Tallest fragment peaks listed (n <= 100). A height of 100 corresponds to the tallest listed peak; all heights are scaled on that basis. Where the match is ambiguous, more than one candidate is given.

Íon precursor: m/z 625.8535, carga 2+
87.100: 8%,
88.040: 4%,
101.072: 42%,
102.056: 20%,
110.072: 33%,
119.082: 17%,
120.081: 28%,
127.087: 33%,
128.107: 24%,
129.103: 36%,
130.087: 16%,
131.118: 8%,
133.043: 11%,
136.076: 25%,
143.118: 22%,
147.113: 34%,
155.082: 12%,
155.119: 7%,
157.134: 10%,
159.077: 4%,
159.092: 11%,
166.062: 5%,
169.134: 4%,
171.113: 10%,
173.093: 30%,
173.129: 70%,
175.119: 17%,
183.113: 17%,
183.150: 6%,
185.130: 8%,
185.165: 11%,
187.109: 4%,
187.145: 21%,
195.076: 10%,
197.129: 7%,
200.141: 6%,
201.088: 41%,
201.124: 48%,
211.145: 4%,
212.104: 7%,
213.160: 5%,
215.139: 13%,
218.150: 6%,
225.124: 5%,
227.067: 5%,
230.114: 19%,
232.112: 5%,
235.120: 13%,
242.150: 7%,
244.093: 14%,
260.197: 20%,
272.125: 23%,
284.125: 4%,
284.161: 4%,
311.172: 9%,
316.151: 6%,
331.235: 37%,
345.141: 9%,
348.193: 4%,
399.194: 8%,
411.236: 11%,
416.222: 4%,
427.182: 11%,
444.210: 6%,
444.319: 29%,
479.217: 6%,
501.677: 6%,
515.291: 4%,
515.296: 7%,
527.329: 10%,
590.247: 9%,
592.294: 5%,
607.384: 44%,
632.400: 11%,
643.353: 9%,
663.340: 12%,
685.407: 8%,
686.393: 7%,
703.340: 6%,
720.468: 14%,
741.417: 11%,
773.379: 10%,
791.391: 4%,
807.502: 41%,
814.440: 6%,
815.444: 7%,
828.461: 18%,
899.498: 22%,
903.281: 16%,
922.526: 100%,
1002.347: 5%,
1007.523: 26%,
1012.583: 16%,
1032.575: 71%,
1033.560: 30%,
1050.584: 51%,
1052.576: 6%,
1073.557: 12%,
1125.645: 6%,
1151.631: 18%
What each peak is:
* 147.113 = y1 +K
* 260.197 = y2 +L
* 331.235 = y3 +A
* 444.319 = y4 +L
* 607.384 = y5 +Y
* 720.468 = y6 +L
* 807.502 = y7 +S
* 922.526 = y8 +D
* 1050.584 = y9 +Q
* 1151.631 = y10 +T
* 201.124 = b2 +VT
* 444.210 = b4 +QD
* 129.103 = y1-H2O
* 130.087 = y1-NH3
* 1032.575 = y9-H2O
* 1033.560 = y9-NH3
* 183.113 = b2-H2O
* 311.172 = b3-H2O
* 427.182 = b4-NH3
* 173.129 = a2
* 157.134 = internal LA-CO
* 185.130 = internal LA
* 212.104 = internal TQ-H2O
* 230.114 = internal TQ
* 244.093 = internal QD
* 316.151 = internal DSL
* 345.141 = internal TQD
* 348.193 = internal YLA
* 479.217 = internal DSLY
* 88.040 = D immonium
* 101.072 = Q immonium
* 136.076 = Y immonium
Top hit: VTQDSLYLALK, 99%
Modifications: none | Monoisotopic mass: 1249.6918 Da | Precursor mass error: +0.5 ppm | Bonds covered: 10 of 10 | From protein: Methionine aminopeptidase (map, A0A7H8U8Z3) | Residues: 128-138 | Observed mass: 1249.692 Da | Order not shown by the fragments: none

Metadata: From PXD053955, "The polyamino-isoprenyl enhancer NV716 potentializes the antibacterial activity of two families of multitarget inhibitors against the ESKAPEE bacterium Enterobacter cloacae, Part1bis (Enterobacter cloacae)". Organism(s): Enterobacter cloacae. The study tests whether the membrane-permeabilizing enhancer NV716 lets oxadiazolone (OX) and cyclipostin/cyclophostin (CyC) inhibitors act on Enterobacter cloacae. It identifies their protein targets by click-chemistry activity-based protein profiling. Cultures were treated with alkyne probes iBPyneOX or CyC32yne plus NV716, or DMSO plus NV716 as the control. Biotin-clicked proteins were enriched on streptavidin and compared by label-free quantification. Sample details: strain: ATCC 23355; material: cell lysate; extract: streptavidin enrichment of click-labelled proteins. Digestion was done with trypsin. Source instrument: Q Exactive Plus. Fragments with a clear isotope pattern were recalculated as singly charged ions.